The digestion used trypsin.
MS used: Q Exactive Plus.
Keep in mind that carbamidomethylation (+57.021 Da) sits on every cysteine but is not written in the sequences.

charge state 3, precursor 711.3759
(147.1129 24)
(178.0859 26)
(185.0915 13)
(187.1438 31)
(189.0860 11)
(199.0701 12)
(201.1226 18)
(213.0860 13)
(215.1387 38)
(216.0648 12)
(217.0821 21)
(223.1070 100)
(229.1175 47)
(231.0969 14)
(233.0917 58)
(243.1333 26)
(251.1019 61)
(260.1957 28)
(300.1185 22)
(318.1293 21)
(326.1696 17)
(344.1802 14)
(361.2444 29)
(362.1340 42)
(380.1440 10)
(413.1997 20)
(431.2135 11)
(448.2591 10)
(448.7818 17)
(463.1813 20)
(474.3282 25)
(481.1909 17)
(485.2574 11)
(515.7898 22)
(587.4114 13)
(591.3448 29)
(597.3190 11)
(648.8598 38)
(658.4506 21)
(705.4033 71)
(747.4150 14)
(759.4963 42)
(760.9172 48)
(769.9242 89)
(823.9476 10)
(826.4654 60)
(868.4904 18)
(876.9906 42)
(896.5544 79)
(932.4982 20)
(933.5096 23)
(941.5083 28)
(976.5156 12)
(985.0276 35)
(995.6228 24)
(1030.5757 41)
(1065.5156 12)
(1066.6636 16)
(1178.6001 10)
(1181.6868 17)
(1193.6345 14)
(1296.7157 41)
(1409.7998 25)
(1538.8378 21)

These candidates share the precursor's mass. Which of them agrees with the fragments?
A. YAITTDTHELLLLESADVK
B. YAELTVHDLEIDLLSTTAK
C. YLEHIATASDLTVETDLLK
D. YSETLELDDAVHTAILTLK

Answer: D (YSETLELDDAVHTAILTLK). Compare the matched b and y ions: 2 for A, 2 for B, 4 for C and 26 for D.

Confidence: secure
Peak assignments: y1 147.1129 | y2 260.1957 | y3 361.2444 | y4 474.3282 | y5 587.4114 | y6 658.4506 | y7 759.4963 | y8 896.5544 | y8^2 448.7818 | y9 995.6228 | y10 1066.6636 | y11 1181.6868 | y11^2 591.3448 | y12 1296.7157 | y12^2 648.8598 | y13 1409.7998 | y13^2 705.4033 | y14 1538.8378 | y14^2 769.9242 | y15^2 826.4654 | y16^2 876.9906 | y17^2 941.5083 | y18^2 985.0276 | b2 251.1019 | b3 380.1440 | b4 481.1909 | y14-H2O^2 760.9172 | y17-H2O^2 932.4982 | y18-NH3^2 976.5156 | b2-H2O 233.0917 | b3-H2O 362.1340 | b4-H2O 463.1813 | a2 223.1070 | internal-TL-CO 187.1438 | internal-SE-CO 189.0860 | internal-SE-H2O 199.0701 | internal-LD-CO 201.1226 | internal-ET-H2O 213.0860 | internal-TL 215.1387 | internal-SE 217.0821 | internal-LD 229.1175 | internal-ET 231.0969 | internal-LE 243.1333 | internal-SET-H2O 300.1185 | internal-SET 318.1293 | internal-ETL-H2O 326.1696 | internal-ETL 344.1802 | internal-SETL 431.2135